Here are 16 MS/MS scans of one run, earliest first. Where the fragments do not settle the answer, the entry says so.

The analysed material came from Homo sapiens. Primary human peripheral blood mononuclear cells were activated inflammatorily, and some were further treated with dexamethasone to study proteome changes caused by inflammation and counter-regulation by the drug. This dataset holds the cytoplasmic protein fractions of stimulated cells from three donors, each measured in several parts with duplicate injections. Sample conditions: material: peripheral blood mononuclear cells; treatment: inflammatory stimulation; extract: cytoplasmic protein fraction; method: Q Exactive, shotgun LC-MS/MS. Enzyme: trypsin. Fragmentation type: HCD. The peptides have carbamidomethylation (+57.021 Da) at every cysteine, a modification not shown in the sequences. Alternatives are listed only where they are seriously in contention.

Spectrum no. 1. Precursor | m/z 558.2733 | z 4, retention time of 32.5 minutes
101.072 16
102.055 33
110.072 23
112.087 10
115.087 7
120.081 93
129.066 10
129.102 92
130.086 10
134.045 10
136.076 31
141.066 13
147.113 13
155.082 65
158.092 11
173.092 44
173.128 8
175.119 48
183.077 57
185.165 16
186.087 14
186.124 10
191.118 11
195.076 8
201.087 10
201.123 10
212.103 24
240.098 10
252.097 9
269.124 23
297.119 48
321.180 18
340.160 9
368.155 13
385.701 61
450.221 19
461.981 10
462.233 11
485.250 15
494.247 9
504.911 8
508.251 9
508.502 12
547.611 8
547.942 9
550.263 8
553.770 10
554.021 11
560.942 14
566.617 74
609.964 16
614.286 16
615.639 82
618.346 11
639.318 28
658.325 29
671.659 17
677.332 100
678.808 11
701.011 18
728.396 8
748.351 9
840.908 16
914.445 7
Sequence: EAGGAFGKREQAEEERYFR (99%)
Mods: none | From protein: ATPase inhibitor, mitochondrial (ATP5IF1, Q9UII2)
Marked peaks:
101.072 → imm(Q)
102.055 → a1
112.087 → imm(R-NH3)
120.081 → imm(F)
129.066 → int AG
136.076 → imm(Y)
158.092 → y1-NH3
173.092 → a2
175.119 → y1
183.077 → b2-H2O
186.087 → int AGG
186.124 → int GK
201.087 → b2
240.098 → b3-H2O
297.119 → b4-H2O
321.180 → y4^2+
368.155 → b5-H2O
385.701 → y5^2+
450.221 → y6^2+
485.250 → y3
504.911 → y11^3+
508.251 → y17^4+
508.502 → y17^4+ isotope
547.611 → y12^3+
547.942 → y12^3+ isotope
550.263 → y8^2+
553.770 → precursor-H2O^4+
554.021 → precursor-H2O^4+ isotope
566.617 → y13^3+
614.286 → y9^2+
615.639 → y14^3+
639.318 → y15^3+
658.325 → y16^3+
677.332 → y17^3+
678.808 → y10^2+
701.011 → y18^3+
748.351 → y11-NH3^2+
840.908 → y13-NH3^2+
914.445 → y14-NH3^2+

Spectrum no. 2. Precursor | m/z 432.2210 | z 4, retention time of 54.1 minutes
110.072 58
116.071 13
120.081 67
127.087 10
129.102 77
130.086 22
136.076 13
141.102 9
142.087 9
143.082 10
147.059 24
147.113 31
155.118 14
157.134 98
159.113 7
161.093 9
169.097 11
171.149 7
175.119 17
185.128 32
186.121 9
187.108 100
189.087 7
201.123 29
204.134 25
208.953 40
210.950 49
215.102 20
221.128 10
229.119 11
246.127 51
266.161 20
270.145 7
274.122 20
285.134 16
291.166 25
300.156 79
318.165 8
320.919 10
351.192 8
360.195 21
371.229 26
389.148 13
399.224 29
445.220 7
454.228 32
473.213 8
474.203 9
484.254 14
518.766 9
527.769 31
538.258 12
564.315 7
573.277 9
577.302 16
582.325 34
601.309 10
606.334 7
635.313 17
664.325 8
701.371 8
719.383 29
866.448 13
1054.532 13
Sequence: [Carbamyl]-ALDVMVSTFHKYSGK (99%)
Mods: carbamylation on the N-terminus | From protein: Protein S100-A4 (S100A4, P26447)
Marked peaks:
110.072 → imm(H)
120.081 → imm(F)
129.102 → y1-H2O
130.086 → y1-NH3
136.076 → imm(Y)
147.113 → y1
187.108 → y2-NH3
204.134 → y2
291.166 → y3
351.192 → y6-H2O^2+
360.195 → y6^2+
454.228 → y4
473.213 → int STFH
484.254 → y8^2+
518.766 → y9-H2O^2+
527.769 → y9^2+
564.315 → y5-H2O
577.302 → y10^2+
582.325 → y5
701.371 → y6-H2O
719.383 → y6
866.448 → y7
1054.532 → y9

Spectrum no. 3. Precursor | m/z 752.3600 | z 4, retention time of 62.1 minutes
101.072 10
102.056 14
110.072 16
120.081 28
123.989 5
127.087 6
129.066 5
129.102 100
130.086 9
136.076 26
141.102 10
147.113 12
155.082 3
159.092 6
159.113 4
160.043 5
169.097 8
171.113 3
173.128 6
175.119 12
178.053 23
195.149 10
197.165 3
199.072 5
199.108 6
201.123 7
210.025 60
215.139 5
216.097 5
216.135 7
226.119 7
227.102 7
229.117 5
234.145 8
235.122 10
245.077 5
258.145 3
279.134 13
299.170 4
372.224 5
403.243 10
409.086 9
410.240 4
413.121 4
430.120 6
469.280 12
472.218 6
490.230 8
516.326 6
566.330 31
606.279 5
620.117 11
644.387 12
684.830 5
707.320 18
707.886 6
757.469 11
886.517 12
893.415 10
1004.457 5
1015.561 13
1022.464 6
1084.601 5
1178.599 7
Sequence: EAKVQWKVDN[Deamidated]ALQSGNSQESVTEQDSK (15%); EAKVQWKVDNALQSGN[Deamidated]SQESVTEQDSK (15%); EAKVQWKVDNALQ[Deamidated]SGNSQESVTEQDSK (10%); EAKVQ[Deamidated]WKVDNALQSGNSQESVTEQDSK (10%); anything else (50%)
Marked peaks for the first candidate:
101.072 → imm(Q)
102.056 → a1
129.102 → y1-H2O
130.086 → y1-NH3
147.113 → y1
159.092 → imm(W)
216.135 → y2-H2O
234.145 → y2
410.240 → b4-H2O
606.279 → y5
707.320 → y6
893.415 → y8
1004.457 → y9-H2O
1022.464 → y9

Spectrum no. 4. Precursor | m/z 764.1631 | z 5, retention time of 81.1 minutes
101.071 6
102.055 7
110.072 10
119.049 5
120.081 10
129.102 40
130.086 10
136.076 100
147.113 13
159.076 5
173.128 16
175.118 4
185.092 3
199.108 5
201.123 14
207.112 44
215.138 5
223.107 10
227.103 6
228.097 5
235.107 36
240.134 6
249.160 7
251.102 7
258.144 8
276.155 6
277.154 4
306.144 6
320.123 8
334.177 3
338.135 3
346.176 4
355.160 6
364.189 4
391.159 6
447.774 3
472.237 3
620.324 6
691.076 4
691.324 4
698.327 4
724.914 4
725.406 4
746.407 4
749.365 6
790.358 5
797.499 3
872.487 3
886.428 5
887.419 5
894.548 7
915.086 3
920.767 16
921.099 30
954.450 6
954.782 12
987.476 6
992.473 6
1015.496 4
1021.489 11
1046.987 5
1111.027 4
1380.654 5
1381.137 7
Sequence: YAASSYLSLTPEQWKSHRSYSCQVTHEGSTVEK (90%)
Mods: only the fixed ones
Marked peaks:
101.071 → imm(Q)
102.055 → imm(E)
110.072 → imm(H)
129.102 → y1-H2O
130.086 → y1-NH3
136.076 → imm(Y)
147.113 → y1
159.076 → int AS
173.128 → int LS-CO
199.108 → int TP
201.123 → int LS
207.112 → a2
215.138 → int LT
223.107 → int SY-CO
227.103 → int PE
235.107 → b2
249.160 → int YL-CO
251.102 → int SY
258.144 → y2-H2O
276.155 → y2
277.154 → int YL
306.144 → b3
320.123 → int SSY-H2O
338.135 → int SSY
346.176 → int SYL-H2O
355.160 → int PEQ
364.189 → int SYL
620.324 → y6
749.365 → y7
886.428 → y8
920.767 → y23^3+
921.099 → y23^3+ isotope
954.450 → y24^3+
954.782 → y24^3+ isotope
987.476 → y9
1380.654 → y23^2+

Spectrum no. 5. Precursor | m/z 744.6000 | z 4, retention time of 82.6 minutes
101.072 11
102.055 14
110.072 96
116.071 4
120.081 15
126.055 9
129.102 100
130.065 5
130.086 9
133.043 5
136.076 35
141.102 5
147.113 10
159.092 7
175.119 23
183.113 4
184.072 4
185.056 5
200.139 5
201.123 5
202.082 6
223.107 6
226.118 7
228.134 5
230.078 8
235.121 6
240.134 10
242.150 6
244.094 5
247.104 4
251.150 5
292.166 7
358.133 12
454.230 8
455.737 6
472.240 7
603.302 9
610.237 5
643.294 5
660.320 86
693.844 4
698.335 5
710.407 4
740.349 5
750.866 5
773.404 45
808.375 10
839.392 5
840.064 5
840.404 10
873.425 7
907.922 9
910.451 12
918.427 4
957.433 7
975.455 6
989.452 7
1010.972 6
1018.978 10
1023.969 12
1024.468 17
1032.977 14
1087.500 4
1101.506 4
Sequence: NDQVYQPLRDRDDAQYSHLGGNWAR as its M+1 isotope (90%)
Mods: none | From protein: T-cell surface glycoprotein CD3 delta chain (CD3D, P04234)
Marked peaks:
101.072 → imm(Q)
110.072 → imm(H)
136.076 → imm(Y)
159.092 → imm(W)
175.119 → y1
200.139 → int QV-CO
202.082 → a2
226.118 → int QP
228.134 → int QV
230.078 → b2
244.094 → int DQ
251.150 → int HL
358.133 → b3
455.737 → y8^2+
603.302 → y5
643.294 → y6-NH3
660.320 → y6
750.866 → b12^2+
773.404 → y7
808.375 → b13^2+
840.064 → y21^3+
840.404 → y21^3+ isotope
873.425 → y15^2+
907.922 → b15^2+
910.451 → y8
989.452 → b16^2+
1023.969 → b17-H2O^2+
1024.468 → b17-NH3^2+
1032.977 → b17^2+
1101.506 → b18^2+

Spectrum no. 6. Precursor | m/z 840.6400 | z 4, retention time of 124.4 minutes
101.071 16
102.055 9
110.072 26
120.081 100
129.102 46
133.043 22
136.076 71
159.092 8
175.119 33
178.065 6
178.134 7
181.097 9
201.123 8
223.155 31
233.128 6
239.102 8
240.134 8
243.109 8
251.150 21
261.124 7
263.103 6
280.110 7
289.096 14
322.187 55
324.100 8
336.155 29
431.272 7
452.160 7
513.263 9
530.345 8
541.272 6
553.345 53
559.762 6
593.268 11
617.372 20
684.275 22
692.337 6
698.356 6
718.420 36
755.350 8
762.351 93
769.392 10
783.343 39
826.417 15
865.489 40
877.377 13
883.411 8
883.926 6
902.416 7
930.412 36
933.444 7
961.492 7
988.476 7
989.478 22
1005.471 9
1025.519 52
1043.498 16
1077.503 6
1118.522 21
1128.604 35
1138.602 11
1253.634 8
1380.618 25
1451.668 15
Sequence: HISEGCVFIYCQVGEKPYWKDPNNDFR as its M+1 isotope (85%); HISEGCVFIYCQ[Deamidated]VGEKPYWKDPNNDFR (5%)
Mods: only the fixed ones | From protein: Thioredoxin domain-containing protein 17 (TXNDC17, Q9BRA2)
Marked peaks for the first candidate:
101.071 → imm(Q)
102.055 → imm(E)
110.072 → imm(H)
120.081 → imm(F)
133.043 → imm(C(cam))
136.076 → imm(Y)
159.092 → imm(W)
175.119 → y1
201.123 → int IS
223.155 → a2
233.128 → int PY-CO
251.150 → b2
261.124 → int PY
263.103 → int DF
289.096 → int CQ
322.187 → y2
324.100 → int YC
452.160 → int YCQ
593.268 → int YWKD
684.275 → b6
755.350 → a7
762.351 → y6
783.343 → b7
877.377 → y7
883.411 → y14^2+
902.416 → a8
930.412 → b8
988.476 → y16-NH3^2+
1005.471 → y8
1043.498 → b9
1451.668 → y11

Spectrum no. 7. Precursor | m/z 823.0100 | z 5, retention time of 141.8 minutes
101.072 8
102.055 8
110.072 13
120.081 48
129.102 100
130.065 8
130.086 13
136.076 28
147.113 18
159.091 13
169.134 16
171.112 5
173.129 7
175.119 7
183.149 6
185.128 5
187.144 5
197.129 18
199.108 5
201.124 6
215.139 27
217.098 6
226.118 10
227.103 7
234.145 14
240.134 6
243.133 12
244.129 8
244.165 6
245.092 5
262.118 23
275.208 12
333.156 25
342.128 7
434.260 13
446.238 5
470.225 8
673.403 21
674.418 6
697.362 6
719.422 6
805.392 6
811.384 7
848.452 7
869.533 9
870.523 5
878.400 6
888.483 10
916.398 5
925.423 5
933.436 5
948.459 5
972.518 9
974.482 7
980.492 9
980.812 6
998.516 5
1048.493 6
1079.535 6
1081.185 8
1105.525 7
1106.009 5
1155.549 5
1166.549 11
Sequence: FNALKVPVPEDKYTAQ[Deamidated]VDAEEKEDVKSCAEWVSLSK (60%); FNALKVPVPEDKYTAQVDAEEKEDVKSCAEWVSLSK as its M+1 isotope (30%)
From protein: ATP synthase peripheral stalk subunit d, mitochondrial (ATP5PD, O75947)
Marked peaks for the first candidate:
102.055 → imm(E)
120.081 → imm(F)
129.102 → y1-H2O
130.086 → y1-NH3
136.076 → imm(Y)
147.113 → y1
159.091 → imm(W)
234.145 → y2
245.092 → b2-NH3
262.118 → b2
333.156 → b3
342.128 → int PED
434.260 → y4
446.238 → b4
470.225 → int PEDK
673.403 → b6
697.362 → y12^2+
848.452 → y7
869.533 → b8
1105.525 → y19^2+
1166.549 → y10

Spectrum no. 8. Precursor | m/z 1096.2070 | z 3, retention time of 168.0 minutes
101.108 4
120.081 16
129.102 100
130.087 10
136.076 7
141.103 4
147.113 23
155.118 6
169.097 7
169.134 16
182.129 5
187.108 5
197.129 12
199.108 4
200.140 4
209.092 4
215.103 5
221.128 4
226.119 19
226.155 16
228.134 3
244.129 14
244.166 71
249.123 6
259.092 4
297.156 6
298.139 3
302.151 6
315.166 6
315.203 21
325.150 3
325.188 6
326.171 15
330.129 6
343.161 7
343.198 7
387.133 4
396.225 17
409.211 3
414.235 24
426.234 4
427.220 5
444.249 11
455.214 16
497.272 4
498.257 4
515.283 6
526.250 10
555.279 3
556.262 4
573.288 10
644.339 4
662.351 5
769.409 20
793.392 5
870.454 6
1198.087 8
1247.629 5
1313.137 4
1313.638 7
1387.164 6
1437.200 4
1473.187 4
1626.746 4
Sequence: VDKATFMVGSYGPRPEEYEFLTPVEEAPK (99%)
Mods: none | From protein: Rho GDP-dissociation inhibitor 2 (ARHGDIB, P52566)
Marked peaks:
101.108 → imm(K)
120.081 → imm(F)
129.102 → y1-H2O
130.087 → y1-NH3
136.076 → imm(Y)
141.103 → int AP-CO
147.113 → y1
169.097 → int AP
169.134 → int PV-CO
187.108 → a2
197.129 → int PV
199.108 → b4-NH3^2+
200.140 → int KA
215.103 → b2
221.128 → int TF-CO
226.155 → y2-H2O
244.129 → int DK
244.166 → y2
249.123 → int TF
259.092 → int EE
298.139 → int EAP
315.166 → int DKA
315.203 → y3
325.188 → b3-H2O
326.171 → b3-NH3
330.129 → int EEA
343.198 → b3
396.225 → b4-H2O
414.235 → b4
426.234 → y4-H2O
427.220 → y4-NH3
444.249 → y4
455.214 → int PVEE
497.272 → b5-H2O
498.257 → b5-NH3
515.283 → b5
526.250 → int PVEEA
555.279 → y5-H2O
556.262 → y5-NH3
573.288 → y5
644.339 → b6-H2O
662.351 → b6
769.409 → y7
793.392 → b7
870.454 → y8
1198.087 → y21^2+
1313.137 → y23^2+
1313.638 → y23^2+ isotope
1437.200 → y25^2+

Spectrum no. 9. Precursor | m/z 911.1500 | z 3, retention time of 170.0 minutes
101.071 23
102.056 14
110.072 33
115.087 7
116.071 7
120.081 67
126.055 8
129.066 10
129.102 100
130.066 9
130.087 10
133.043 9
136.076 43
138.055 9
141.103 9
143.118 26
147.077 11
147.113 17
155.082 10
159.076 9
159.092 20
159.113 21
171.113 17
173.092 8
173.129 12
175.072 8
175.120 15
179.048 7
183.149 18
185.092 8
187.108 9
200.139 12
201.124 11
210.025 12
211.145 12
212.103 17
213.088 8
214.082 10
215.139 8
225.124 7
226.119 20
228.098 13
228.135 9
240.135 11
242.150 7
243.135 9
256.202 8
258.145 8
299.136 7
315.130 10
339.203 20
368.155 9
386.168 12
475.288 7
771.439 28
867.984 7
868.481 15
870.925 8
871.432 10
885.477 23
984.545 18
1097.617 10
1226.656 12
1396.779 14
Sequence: SSGTASSVAFTPLQGLEIVNPQAAEKK as its M+1 isotope (90%)
Mods: none | From protein: U4/U6 small nuclear ribonucleoprotein Prp31 (PRPF31, Q8WWY3)
Marked peaks:
101.071 → imm(Q)
102.056 → imm(E)
120.081 → imm(F)
129.102 → y1-H2O
130.087 → y1-NH3
147.077 → a2
147.113 → y1
175.072 → b2
214.082 → b3-H2O
240.135 → int SVA-H2O
258.145 → int SVA
315.130 → b4-H2O
339.203 → int PLQ
386.168 → b5-H2O
475.288 → y4
771.439 → y7
867.984 → y16^2+
868.481 → y16^2+ isotope
885.477 → y8
984.545 → y9
1097.617 → y10
1226.656 → y11
1396.779 → y13

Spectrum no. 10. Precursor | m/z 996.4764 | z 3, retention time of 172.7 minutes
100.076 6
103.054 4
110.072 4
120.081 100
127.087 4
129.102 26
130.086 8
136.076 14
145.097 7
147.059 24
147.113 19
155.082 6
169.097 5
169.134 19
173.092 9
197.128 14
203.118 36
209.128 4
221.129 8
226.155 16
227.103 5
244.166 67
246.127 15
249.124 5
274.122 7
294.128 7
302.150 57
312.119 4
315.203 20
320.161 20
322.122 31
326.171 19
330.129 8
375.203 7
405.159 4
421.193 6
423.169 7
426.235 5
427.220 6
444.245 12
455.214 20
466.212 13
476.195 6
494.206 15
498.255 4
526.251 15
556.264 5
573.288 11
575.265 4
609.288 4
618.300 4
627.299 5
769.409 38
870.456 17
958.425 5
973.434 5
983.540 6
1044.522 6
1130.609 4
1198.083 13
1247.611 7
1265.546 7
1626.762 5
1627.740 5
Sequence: [Carbamyl]-ATFMVGSYGPRPEEYEFLTPVEEAPK (90%)
Mods: carbamylation on the N-terminus | From protein: Rho GDP-dissociation inhibitor 2 (ARHGDIB, P52566)
Marked peaks:
120.081 → imm(F)
127.087 → int GP-CO
129.102 → y1-H2O
130.086 → y1-NH3
136.076 → imm(Y)
147.113 → y1
155.082 → int GP
169.097 → int AP
169.134 → int PV-CO
197.128 → int PV
221.129 → int TF-CO
226.155 → y2-H2O
227.103 → int PE
244.166 → y2
249.124 → int TF
312.119 → int EEA-H2O
315.203 → y3
326.171 → int PVE
330.129 → int EEA
426.235 → y4-H2O
427.220 → y4-NH3
444.245 → y4
455.214 → int PVEE
466.212 → a4
476.195 → b4-H2O
494.206 → b4
526.251 → int PVEEA
556.264 → y5-NH3
573.288 → y5
575.265 → b5-H2O
769.409 → y7
870.456 → y8
983.540 → y9
1044.522 → y18^2+
1130.609 → y10
1198.083 → y21^2+
1247.611 → y22^2+

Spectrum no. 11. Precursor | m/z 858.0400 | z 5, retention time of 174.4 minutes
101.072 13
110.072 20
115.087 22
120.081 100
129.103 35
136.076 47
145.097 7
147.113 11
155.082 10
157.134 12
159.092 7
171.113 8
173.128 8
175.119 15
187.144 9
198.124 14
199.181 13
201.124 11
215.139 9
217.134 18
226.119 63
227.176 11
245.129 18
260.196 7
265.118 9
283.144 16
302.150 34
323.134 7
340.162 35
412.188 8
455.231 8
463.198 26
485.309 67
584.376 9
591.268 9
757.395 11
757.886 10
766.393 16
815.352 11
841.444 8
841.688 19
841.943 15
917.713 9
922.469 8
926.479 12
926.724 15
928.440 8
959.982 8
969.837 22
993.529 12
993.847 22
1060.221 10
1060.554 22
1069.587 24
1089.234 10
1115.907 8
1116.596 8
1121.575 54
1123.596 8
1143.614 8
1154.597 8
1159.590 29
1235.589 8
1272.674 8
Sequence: ATFYTPQNPSSLAPAPLRPLEDREQLYSTILSHQCQR as its M+1 isotope (85%); anything else (15%)
Mods: only the fixed ones | From protein: G-protein-signaling modulator 3 (GPSM3, Q9Y4H4)
Marked peaks:
101.072 → imm(Q)
110.072 → imm(H)
120.081 → imm(F)
136.076 → imm(Y)
145.097 → a2
155.082 → b2-H2O
175.119 → y1
302.150 → b3-H2O
340.162 → int PQN
412.188 → int TFY
591.268 → y4
815.352 → y6
928.440 → y7
959.982 → y15^2+
969.837 → y24^3+
993.529 → y25^3+
1060.221 → y27^3+
1060.554 → y27^3+ isotope
1089.234 → y28^3+
1121.575 → y29^3+
1159.590 → y30^3+

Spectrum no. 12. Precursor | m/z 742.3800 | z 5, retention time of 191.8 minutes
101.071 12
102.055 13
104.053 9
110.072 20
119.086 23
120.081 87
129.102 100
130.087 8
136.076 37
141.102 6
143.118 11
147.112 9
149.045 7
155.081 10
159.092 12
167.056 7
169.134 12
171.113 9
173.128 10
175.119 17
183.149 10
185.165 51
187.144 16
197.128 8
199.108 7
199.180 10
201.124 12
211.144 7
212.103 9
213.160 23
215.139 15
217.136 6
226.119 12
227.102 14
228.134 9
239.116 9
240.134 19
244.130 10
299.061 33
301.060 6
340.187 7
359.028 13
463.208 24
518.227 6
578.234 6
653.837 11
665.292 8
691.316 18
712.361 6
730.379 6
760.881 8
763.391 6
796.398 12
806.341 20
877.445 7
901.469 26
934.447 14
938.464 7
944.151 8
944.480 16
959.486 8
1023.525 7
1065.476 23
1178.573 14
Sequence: VLMEKEFPGFLENQKDPLAVDKIMKDLDQCR as its M+1 isotope (85%); anything else (15%)
Mods: only the fixed ones | From protein: Protein S100-A10 (S100A10, P60903)
Marked peaks:
101.071 → imm(Q)
102.055 → imm(E)
104.053 → imm(M)
120.081 → imm(F)
143.118 → int AV-CO
155.081 → int PG
171.113 → int AV
175.119 → y1
183.149 → int PL-CO
185.165 → a2
211.144 → int PL
213.160 → b2
244.130 → int KD
463.208 → y3
518.227 → int MEKE
578.234 → y4
653.837 → y10^2+
691.316 → y5
712.361 → b6-H2O
730.379 → b6
760.881 → y12^2+
796.398 → y13^2+
806.341 → y6
877.445 → b7
901.469 → y15^2+
934.447 → y7
944.151 → y24^3+
944.480 → b16-H2O^2+
1065.476 → y8
1178.573 → b10

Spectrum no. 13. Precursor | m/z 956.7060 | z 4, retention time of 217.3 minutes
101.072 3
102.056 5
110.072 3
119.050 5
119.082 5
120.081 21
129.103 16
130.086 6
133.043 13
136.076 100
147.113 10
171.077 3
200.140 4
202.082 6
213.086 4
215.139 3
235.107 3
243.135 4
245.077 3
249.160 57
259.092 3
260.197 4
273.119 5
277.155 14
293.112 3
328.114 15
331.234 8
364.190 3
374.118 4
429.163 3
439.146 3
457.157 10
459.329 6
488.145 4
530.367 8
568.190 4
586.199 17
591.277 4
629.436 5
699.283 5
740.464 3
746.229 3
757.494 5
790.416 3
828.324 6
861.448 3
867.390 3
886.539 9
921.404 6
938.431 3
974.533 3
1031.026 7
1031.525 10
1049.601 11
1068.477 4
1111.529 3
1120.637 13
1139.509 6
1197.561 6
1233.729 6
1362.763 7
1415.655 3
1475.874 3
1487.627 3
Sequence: YLSNAYAREEFASTCPDDEEIELAYEQVAKALK (99%)
Mods: only the fixed ones | From protein: Chloride intracellular channel protein 1 (CLIC1, O00299)
Marked peaks:
101.072 → imm(Q)
102.056 → imm(E)
120.081 → imm(F)
129.103 → y1-H2O
130.086 → y1-NH3
133.043 → imm(C(cam))
136.076 → imm(Y)
147.113 → y1
200.140 → int AK
202.082 → int SN
213.086 → int PD
215.139 → int EI-CO
235.107 → int AY
243.135 → int EI
245.077 → int DE
249.160 → a2
259.092 → int EE
260.197 → y2
273.119 → int SNA
277.155 → b2
293.112 → int YE
328.114 → int PDD
331.234 → y3
364.190 → b3
374.118 → int DEE
457.157 → int PDDE
459.329 → y4
488.145 → int CPDD
530.367 → y5
586.199 → int PDDEE
629.436 → y6
699.283 → int PDDEEI
740.464 → y7-NH3
757.494 → y7
886.539 → y8
1031.026 → y18^2+
1031.525 → y18^2+ isotope
1049.601 → y9
1120.637 → y10
1197.561 → b10
1233.729 → y11
1362.763 → y12
1415.655 → b12

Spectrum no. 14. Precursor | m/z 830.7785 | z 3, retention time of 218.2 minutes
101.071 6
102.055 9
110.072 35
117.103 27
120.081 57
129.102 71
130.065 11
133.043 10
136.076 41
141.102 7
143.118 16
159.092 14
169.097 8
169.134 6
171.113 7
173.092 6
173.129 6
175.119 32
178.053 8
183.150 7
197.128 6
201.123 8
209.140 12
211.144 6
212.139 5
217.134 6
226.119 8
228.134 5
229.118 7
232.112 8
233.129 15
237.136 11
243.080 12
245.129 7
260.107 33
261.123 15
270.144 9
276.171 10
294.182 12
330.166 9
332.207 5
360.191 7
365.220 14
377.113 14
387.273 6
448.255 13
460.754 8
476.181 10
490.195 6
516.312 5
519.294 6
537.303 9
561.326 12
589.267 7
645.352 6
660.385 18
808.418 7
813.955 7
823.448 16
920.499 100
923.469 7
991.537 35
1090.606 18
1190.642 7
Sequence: VCTDIFKPPVATAVAPYVSWIR (90%)
Mods: only the fixed ones | From protein: Granzyme M (GZMM, P51124)
Marked peaks:
120.081 → imm(F)
133.043 → imm(C(cam))
136.076 → imm(Y)
141.102 → int AP-CO
143.118 → int VA-CO
159.092 → imm(W)
169.097 → int AP
169.134 → int PV-CO
171.113 → int VA
173.092 → int AT
175.119 → y1
197.128 → int PV
201.123 → int DI-CO
229.118 → int DI
232.112 → a2
233.129 → int PY-CO
260.107 → b2
261.123 → int PY
276.171 → int FK
294.182 → int PPV
330.166 → int TDI
360.191 → int PYV
365.220 → int PPVA
377.113 → int CTD
460.754 → y7^2+
476.181 → b4
490.195 → int CTDI
537.303 → int PPVATA
589.267 → b5
660.385 → y5
813.955 → y15^2+
823.448 → y6
920.499 → y7
991.537 → y8
1090.606 → y9

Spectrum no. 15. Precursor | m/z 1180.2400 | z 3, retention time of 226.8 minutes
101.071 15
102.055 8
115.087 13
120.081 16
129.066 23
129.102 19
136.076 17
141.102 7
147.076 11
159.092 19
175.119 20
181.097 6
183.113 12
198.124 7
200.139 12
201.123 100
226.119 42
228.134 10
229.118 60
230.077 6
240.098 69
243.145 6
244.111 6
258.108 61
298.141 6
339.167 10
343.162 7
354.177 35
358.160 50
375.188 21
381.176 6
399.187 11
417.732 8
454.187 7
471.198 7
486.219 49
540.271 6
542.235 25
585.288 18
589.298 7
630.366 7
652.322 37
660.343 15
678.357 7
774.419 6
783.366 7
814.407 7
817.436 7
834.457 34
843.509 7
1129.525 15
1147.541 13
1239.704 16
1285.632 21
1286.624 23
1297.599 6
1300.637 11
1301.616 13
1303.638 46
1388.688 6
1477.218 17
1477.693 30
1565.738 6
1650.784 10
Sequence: DIEQVPQQPTYVQALFDFDPQEDGELGFRR as its M+1 isotope (90%)
Mods: none | From protein: Growth factor receptor-bound protein 2 (GRB2, P62993)
Marked peaks:
101.071 → imm(Q)
102.055 → imm(E)
120.081 → imm(F)
136.076 → imm(Y)
175.119 → y1
198.124 → int PQ-CO
200.139 → int QV-CO
201.123 → a2
226.119 → int PQ
228.134 → int QV
229.118 → b2
240.098 → int EQ-H2O
258.108 → int EQ
354.177 → int PQQ
358.160 → b3
417.732 → y7^2+
486.219 → b4
585.288 → b5
589.298 → int PTYVQ
652.322 → y11^2+
783.366 → y13^2+
817.436 → y7-NH3
834.457 → y7
1285.632 → y11-H2O
1303.638 → y11
1477.218 → y25^2+
1565.738 → y13

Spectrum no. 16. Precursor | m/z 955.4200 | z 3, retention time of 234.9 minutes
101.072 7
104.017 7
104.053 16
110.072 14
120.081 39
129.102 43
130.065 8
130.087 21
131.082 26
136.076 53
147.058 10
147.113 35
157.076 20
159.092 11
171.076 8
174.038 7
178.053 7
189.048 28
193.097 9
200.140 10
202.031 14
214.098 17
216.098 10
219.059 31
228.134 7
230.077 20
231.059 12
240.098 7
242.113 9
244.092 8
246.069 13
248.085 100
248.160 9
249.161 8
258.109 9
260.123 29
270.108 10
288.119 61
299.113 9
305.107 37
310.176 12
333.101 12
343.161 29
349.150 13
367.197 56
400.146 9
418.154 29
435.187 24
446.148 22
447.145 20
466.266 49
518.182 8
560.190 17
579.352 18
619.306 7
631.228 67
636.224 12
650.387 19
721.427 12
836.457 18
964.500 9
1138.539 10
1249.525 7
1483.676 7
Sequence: MAGWNAYIDNLM[Oxidation]ADGTCQDAAIVGYK (85%); M[Oxidation]AGWNAYIDNLMADGTCQDAAIVGYK (5%)
Mods: oxidation on M12 | From protein: Profilin-1 (PFN1, P07737)
Marked peaks for the first candidate:
101.072 → imm(Q)
104.053 → imm(M)
129.102 → y1-H2O
130.087 → y1-NH3
136.076 → imm(Y)
147.113 → y1
159.092 → imm(W)
244.092 → int ADG
258.109 → int DAA
310.176 → y2
343.161 → int IDN
349.150 → int NAY
367.197 → y3
466.266 → y4
579.352 → y5
650.387 → y6
721.427 → y7
836.457 → y8
964.500 → y9